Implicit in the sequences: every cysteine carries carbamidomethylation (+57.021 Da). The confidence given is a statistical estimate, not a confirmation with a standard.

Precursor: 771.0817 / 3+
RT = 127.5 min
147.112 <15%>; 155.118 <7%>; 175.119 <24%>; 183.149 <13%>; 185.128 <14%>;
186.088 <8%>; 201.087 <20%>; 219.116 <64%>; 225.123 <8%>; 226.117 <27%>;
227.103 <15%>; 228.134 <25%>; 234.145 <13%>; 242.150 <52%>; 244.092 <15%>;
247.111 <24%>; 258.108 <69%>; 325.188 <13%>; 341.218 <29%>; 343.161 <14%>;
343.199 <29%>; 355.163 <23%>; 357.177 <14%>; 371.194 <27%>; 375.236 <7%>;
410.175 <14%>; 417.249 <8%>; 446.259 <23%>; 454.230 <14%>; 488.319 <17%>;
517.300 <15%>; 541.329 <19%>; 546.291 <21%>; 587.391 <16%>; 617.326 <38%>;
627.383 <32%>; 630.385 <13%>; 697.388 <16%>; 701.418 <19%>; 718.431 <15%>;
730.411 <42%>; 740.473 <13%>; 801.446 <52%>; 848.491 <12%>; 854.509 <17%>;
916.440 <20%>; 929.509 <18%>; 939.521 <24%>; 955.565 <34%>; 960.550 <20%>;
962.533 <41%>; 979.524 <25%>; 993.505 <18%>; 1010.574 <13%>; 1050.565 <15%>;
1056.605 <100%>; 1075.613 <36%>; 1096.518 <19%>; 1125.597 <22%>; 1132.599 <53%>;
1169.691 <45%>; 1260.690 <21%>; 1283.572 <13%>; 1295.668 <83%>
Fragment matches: y1 at 147.112 | b2-NH3 at 225.123 | b2 at 242.150 | b3 at 341.218 | y4 at 446.259 | y5 at 517.300 | y6 at 630.385 | b7 at 697.388 | y7 at 701.418 | y8 at 848.491 | y9 at 962.533 | y10 at 1075.613 | y12 at 1260.690
Match: IQVVAADPEQGQINFALAGLEK, confident
Theoretical neutral mass: 2310.2220 Da; Precursor error: +0.6 ppm; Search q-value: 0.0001; Protein match: Ribonuclease R (vacB, Q6MQN7); Position in protein: 620-641; Order not fixed by the main ion series: I1-Q2, V4-D7, P8-Q10, G11-Q12, G19-E21

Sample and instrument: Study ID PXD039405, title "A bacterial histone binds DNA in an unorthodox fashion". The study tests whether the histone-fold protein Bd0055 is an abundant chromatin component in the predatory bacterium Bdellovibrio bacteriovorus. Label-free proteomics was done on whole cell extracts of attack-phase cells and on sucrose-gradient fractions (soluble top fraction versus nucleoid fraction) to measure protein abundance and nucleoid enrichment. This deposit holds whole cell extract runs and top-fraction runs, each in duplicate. Sample details: organism: Bdellovibrio bacteriovorus; material: cells; extract: whole cell extract; method: Q Exactive, HCD, 120 min gradient. Protease for the digest: trypsin. Frag. method: HCD.